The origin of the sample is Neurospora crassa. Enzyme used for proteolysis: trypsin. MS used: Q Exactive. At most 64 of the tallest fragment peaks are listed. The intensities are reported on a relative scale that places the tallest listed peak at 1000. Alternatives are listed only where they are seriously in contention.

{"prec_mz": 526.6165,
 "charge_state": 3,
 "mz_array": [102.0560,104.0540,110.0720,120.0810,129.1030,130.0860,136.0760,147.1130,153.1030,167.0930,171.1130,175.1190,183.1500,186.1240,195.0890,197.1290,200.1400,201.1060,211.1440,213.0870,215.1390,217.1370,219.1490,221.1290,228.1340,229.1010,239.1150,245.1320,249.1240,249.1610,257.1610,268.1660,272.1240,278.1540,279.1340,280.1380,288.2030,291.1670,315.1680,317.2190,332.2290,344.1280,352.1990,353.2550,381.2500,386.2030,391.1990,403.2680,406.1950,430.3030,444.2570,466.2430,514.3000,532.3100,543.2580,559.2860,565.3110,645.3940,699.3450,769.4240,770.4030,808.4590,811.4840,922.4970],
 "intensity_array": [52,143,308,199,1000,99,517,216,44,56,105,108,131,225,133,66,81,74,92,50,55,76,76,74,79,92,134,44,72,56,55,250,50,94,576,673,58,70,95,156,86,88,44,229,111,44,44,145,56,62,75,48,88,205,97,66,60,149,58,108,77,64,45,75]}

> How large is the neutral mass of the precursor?
First m/z − 1.00728, then × 3: 1576.828 Da.

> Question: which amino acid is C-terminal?
Lysine, symbol K.

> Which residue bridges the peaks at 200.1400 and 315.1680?
It works out to 115.0280, which fits aspartate (D) (residue mass 115.0269).

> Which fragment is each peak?
129.1030 = y1-H2O; 136.0760 = Y immonium; 147.1130 = y1; 532.3100 = y5; 645.3940 = y6; 403.2680 = y4; 104.0540 = M immonium; 130.0860 = y1-NH3; 543.2580 = b5; 315.1680 = b3; 514.3000 = y5-H2O; 344.1280 = internal-DPM; 332.2290 = y3; 200.1400 = b2; 922.4970 = y8; 808.4590 = y7; 406.1950 = internal-YIE; 257.1610 = internal-AGK; 102.0560 = E immonium; 391.1990 = internal-LNY; 386.2030 = internal-EAGK

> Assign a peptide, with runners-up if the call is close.
AKDPMLNYIEAGKK
How sure: 0.99